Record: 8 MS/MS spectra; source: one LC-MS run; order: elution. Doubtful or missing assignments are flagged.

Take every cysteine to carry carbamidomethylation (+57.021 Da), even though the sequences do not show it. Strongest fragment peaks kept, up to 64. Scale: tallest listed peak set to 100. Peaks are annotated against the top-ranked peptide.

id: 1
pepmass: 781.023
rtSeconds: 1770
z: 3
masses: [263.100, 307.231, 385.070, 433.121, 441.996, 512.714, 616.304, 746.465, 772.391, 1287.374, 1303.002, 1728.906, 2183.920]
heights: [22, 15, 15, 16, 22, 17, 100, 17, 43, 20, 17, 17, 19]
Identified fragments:
263.100,b2+
616.304,y5+
772.391,y7+
Suggested sequence: DFSGKEESTASQSSQGVPTNER
Probability correct: 60%
Close rivals: none found

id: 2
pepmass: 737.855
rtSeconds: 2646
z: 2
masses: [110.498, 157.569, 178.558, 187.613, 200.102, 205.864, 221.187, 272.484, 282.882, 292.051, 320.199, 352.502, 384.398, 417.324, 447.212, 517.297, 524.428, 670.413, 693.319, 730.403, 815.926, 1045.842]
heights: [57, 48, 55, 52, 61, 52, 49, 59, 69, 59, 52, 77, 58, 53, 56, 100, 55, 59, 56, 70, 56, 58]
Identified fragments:
200.102,b3+
517.297,y4+
693.319,y13-H2O++
730.403,y6+
Suggested sequence: AGAESDDVNVLQEK
Probability correct: 60%
Close rivals: none found

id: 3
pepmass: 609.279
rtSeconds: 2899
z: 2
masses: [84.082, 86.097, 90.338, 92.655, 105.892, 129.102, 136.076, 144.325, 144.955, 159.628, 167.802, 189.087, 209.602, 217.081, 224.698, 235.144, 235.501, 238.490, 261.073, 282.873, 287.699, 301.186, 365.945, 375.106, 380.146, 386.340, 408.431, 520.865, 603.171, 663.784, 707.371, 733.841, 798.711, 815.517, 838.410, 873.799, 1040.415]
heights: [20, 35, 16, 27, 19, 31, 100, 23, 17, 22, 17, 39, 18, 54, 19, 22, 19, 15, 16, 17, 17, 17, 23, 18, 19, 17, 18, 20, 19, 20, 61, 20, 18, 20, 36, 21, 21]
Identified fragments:
84.082,immonium K-NH3
129.102,y1-H2O+
136.076,immonium Y
189.087,a2+
217.081,b2+
301.186,y3+
380.146,b3+
707.371,y7+
838.410,y8+
Suggested sequence: SEYMVGSYGPK
Probability correct: 90%
Close rivals: none found
Monoisotopic mass: 1216.5434 Da | Matched intensity: 40% | Protein: Rho GDP-dissociation inhibitor 1 (ARHGDIA, A0A671YPH1)

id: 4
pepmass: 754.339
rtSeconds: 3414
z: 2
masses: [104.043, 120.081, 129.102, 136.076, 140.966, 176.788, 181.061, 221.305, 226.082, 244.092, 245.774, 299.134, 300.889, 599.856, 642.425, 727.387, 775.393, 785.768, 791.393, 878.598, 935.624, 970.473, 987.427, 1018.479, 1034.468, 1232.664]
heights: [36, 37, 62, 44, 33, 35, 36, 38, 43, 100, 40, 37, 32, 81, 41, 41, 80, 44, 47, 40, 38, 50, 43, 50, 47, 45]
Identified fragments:
226.082,b3-H2O+
244.092,b3+
727.387,y7-CH4SO+
791.393,y7+
970.473,y9-CH4SO+
1034.468,y9+
Suggested sequence: AGDMVNEPMM(ox)VAAR
Probability correct: 25%
Close rivals: AGDMVNEPM(ox)MVAAR, 20%; AGDM(ox)VNEPMMVAAR, 15%
The fragments leave the site open.

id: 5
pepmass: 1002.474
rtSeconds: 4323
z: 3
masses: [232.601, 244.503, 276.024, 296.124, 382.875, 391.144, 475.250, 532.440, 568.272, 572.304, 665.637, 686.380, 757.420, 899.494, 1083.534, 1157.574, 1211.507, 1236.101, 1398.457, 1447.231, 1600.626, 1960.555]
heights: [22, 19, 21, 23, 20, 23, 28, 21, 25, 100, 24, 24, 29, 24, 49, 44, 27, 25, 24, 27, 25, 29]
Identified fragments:
475.250,y5+
568.272,internal-PENQV
572.304,y6+
1083.534,y11+
1211.507,b11+
Suggested sequence: LEGDDVNPENQVIQQNEPSEPTPPGSSK
Probability correct: 60%
Close rivals: none found

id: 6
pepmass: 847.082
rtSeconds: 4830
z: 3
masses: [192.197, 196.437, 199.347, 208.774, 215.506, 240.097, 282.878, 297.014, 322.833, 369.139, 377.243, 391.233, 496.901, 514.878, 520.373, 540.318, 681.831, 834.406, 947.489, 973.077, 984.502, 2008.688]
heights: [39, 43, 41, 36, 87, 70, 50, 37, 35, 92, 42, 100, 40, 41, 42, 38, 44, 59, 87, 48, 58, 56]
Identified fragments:
240.097,b2+
369.139,b3+
391.233,y3+
834.406,y7+
947.489,b8+
Suggested sequence: (pyro)-QQEITVHKGDECALLNNSQPFK
Probability correct: 60%
Close rivals: none found

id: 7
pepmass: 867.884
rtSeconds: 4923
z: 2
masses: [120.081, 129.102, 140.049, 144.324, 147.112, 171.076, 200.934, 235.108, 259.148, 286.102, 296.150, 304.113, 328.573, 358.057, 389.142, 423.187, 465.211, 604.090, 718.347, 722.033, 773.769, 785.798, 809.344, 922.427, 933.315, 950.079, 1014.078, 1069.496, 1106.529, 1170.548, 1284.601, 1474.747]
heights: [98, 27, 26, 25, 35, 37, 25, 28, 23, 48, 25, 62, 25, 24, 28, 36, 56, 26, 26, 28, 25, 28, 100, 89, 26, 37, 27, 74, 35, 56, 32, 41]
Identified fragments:
120.081,immonium F
129.102,y1-H2O+
147.112,y1+
171.076,b2-H2O+
286.102,b3-H2O+
304.113,b3+
465.211,y4+
809.344,y7+
922.427,y8+
1069.496,y9+
1170.548,y10+
Suggested sequence: TSDFNTFLSQEGCTK
Probability correct: 99%
Close rivals: none found
Monoisotopic mass: 1733.7567 Da | Matched intensity: 53% | Protein: Cysteine and histidine-rich domain-containing protein 1 (CHORDC1, A0A671VPM1)

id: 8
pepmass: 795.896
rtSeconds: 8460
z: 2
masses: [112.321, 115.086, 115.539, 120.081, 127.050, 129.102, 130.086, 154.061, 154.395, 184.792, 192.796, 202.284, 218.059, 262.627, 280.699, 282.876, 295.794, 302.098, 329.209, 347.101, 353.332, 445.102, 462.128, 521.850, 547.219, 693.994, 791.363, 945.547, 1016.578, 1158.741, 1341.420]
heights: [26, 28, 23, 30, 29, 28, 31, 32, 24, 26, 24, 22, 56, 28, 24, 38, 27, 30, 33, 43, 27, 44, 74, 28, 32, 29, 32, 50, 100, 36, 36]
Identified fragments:
129.102,y1-H2O+
130.086,y1-NH3+
218.059,b2+
302.098,internal-GED
347.101,b3+
462.128,b4+
945.547,y8+
1016.578,y9+
Suggested sequence: CGEDIALQIVDMVK
Probability correct: 90%
Close rivals: none found
Monoisotopic mass: 1589.7793 Da | Matched intensity: 38% | Protein: D-3-phosphoglycerate dehydrogenase (PHGDH, A0A671YUI3)

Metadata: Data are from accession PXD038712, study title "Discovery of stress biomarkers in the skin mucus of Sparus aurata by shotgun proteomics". The sample under study is from Sparus aurata. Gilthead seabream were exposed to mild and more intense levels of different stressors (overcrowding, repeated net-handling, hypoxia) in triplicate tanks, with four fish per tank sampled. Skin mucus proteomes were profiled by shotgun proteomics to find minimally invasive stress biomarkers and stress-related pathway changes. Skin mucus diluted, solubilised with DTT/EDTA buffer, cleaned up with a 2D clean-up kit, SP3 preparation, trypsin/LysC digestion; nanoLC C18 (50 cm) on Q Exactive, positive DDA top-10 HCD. Experimental condition: material: skin mucus; treatment: hypoxia. Proteolysis: trypsin. Data were collected on Q Exactive.